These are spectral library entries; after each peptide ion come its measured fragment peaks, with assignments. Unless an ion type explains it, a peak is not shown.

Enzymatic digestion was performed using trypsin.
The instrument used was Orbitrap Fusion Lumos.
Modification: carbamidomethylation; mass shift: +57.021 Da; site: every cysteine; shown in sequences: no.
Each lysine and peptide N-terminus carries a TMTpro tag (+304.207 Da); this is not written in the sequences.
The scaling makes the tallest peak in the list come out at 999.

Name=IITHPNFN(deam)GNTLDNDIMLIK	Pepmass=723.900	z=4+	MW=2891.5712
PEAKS
(217.136 | 75) <internal-IM-CO>, (230.077 | 90) <internal-DN>, (245.131 | 57) <internal-IM>, (305.214 | 38) <tag ion>, (330.166 | 18) <internal-TLD>
(343.160 | 27) <internal-LDN>, (345.104 | 126) <internal-DND>, (385.248 | 28) <b4²⁺>, (390.304 | 25) <a1>, (418.298 | 94) <b1>
(451.320 | 999) <y1>, (458.187 | 58) <internal-LDND>, (490.795 | 74) <b6²⁺>, (531.382 | 82) <b2>, (564.331 | 70) <b7²⁺>
(564.403 | 826) <y2>, (621.843 | 207) <b8²⁺>, (632.429 | 125) <b3>, (650.354 | 127) <b9²⁺>, (677.487 | 375) <y3>
(707.375 | 437) <b10²⁺>, (748.893 | 430) <b11-H2O²⁺>, (757.898 | 513) <b11²⁺>, (769.488 | 314) <b4>, (805.436 | 119) <b12-H2O²⁺>
(808.528 | 302) <y4>, (814.441 | 123) <b12²⁺>, (871.953 | 248) <b13²⁺>, (928.977 | 57) <b14²⁺>, (977.980 | 181) <b15-NH3²⁺>
(986.488 | 720) <b15²⁺>, (1034.523 | 35) <b16-NH3²⁺>, (1043.031 | 74) <b16²⁺>, (1127.654 | 13) <b7>, (1242.679 | 41) <b8>
Confidence in the match: firm

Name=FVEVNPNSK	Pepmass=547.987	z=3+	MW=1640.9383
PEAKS
(212.103 | 66) <internal-NP>, (299.135 | 33) <internal-PNS>, (305.214 | 389) <tag ion>, (366.218 | 42) <y4-H2O²⁺>, (366.716 | 105) <y4-NH3²⁺>
(375.227 | 153) <y4²⁺>, (424.291 | 37) <a1>, (451.320 | 999) <y1>, (452.284 | 277) <b1>, (520.342 | 68) <y2-H2O>
(538.353 | 303) <y2>, (551.352 | 276) <b2>, (635.370 | 135) <y3-NH3>, (652.398 | 250) <y3>, (680.395 | 617) <b3>
(732.426 | 61) <y4-NH3>, (749.451 | 177) <y4>, (751.470 | 65) <a4>, (779.463 | 187) <b4>, (876.483 | 34) <b5-NH3>
(893.505 | 144) <b5>
Confidence in the match: firm

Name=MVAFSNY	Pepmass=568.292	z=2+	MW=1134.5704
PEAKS
(120.080 | 366) <Imm-F>, (136.075 | 189) <Imm-Y>, (182.081 | 65) <y1>, (202.082 | 52) <internal-SN>, (279.097 | 59) <y2-NH3>
(288.134 | 26) <internal-AFS-H2O>, (296.123 | 35) <y2>, (305.213 | 73) <tag ion>, (306.142 | 11) <internal-AFS>, (366.128 | 22) <y3-NH3>
(408.259 | 77) <a1>, (436.254 | 398) <b1>, (507.327 | 76) <a2>, (535.322 | 594) <b2>, (578.364 | 77) <a3>
(606.359 | 999) <b3>, (725.432 | 93) <a4>, (753.426 | 214) <b4>, (812.464 | 17) <a5>, (822.447 | 90) <b5-H2O>
(840.459 | 65) <b5>, (954.504 | 21) <b6>
Confidence in the match: firm